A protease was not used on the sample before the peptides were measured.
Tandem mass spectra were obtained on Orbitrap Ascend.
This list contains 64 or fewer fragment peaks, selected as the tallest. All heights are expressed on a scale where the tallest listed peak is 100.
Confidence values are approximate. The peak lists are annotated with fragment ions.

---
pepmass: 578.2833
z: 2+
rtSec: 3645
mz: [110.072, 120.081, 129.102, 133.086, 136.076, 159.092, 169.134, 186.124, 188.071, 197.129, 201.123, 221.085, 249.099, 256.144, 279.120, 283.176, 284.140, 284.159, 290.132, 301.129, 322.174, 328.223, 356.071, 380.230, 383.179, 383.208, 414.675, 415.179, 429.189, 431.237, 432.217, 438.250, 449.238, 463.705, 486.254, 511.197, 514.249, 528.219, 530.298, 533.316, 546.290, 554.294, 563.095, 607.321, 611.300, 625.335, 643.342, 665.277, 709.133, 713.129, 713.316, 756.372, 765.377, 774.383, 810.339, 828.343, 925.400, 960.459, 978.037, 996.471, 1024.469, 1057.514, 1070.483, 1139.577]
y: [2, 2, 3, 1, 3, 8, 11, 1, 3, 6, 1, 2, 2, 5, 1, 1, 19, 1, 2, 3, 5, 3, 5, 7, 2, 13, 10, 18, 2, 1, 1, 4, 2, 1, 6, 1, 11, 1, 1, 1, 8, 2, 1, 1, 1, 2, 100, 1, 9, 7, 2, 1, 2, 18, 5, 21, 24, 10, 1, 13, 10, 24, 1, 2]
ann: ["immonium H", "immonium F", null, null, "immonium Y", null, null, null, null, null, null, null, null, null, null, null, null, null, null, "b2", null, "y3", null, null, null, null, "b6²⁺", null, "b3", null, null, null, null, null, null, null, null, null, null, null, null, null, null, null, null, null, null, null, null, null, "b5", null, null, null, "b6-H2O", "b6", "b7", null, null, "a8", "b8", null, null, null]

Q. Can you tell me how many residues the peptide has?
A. A total of 9 residues.

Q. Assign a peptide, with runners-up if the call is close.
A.
* YHQHFDPVI	0.99
Further peaks fit a co-eluting peptide: VPWMPPGKSSA, 2+, precursor 578.80. Ions: 197.129 -> b2; 383.208 -> b3; 449.238 -> y5; 514.249 -> b4; 546.290 -> y6; 611.300 -> b5; 643.342 -> y7; 765.377 -> b7; 774.383 -> y8; 960.459 -> y9; 1057.514 -> y10